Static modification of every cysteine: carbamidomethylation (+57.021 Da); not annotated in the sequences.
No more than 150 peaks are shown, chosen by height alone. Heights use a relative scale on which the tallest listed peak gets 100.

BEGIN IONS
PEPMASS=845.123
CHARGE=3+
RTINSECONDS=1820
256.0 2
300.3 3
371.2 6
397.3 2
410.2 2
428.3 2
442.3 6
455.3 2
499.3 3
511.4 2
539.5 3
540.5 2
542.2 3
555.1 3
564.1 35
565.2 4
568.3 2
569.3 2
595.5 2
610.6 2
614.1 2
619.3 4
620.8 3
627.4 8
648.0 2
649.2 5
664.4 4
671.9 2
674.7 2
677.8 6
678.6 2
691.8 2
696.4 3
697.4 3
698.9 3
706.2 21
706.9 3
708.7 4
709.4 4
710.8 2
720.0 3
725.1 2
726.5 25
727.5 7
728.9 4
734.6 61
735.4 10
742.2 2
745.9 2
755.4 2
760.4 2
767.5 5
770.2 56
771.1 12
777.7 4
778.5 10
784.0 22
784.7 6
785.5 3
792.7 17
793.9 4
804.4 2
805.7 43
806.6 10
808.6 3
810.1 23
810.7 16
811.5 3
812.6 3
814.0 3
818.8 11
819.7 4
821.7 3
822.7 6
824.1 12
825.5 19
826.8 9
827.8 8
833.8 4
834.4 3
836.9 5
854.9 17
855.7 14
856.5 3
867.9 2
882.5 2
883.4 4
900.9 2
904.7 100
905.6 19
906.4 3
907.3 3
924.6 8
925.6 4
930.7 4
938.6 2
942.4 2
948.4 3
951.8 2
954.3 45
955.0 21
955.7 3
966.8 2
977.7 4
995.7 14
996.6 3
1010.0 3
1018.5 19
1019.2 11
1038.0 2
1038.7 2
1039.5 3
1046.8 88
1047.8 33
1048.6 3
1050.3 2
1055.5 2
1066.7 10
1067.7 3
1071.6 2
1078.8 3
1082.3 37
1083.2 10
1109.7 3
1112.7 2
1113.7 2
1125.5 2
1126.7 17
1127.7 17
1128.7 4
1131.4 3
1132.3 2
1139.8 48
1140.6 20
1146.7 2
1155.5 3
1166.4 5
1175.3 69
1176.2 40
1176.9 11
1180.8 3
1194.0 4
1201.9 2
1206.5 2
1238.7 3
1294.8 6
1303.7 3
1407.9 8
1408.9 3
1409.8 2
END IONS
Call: ALADAGQVVVAAGGGGIPVYAQGNHLK - near certain
PTMs: none
Calculated mass: 2532.3449 Da
Share of listed intensity explained: 58%
Cleavages seen: 18 of 26
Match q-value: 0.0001
Organism: Eubacterium limosum
Residues whose order the peaks leave open: A1-L2, P18-Y20, Q22-G23, H25-K27
Matched peaks: 371.2 b4, 397.3 y3, 442.3 b5, 499.3 b6, 511.4 y4, 564.1 y10²⁺, 627.4 b7, 696.4 y6, 706.2 y14²⁺, 726.5 b8, 727.5 b8 13C, 734.6 y15²⁺, 767.5 y7, 770.2 y16²⁺, 784.0 y25³⁺, 805.7 y17²⁺, 825.5 b9, 854.9 y18²⁺, 904.7 y19²⁺, 924.6 b10, 925.6 b10 13C, 954.3 y20²⁺, 995.7 b11, 996.6 b11 13C, 1018.5 y21²⁺, 1046.8 y22²⁺, 1066.7 b12, 1067.7 b12 13C, 1082.3 y23²⁺, 1126.7 y10, 1139.8 y24²⁺, 1175.3 y25²⁺, 1294.8 b16, 1407.9 b17, 1408.9 b17 13C

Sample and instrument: The material is from Eubacterium limosum. The sample: strain: ATCC 8486; genome: CP019962.1; material: cells; treatment: gamma-butyrobetaine as growth substrate; dose: 50 mM; medium: defined anaerobic low salt medium. The digestion used trypsin. Instrument used: Orbitrap Fusion. Expect fragment mass errors of up to 0.5 m/z.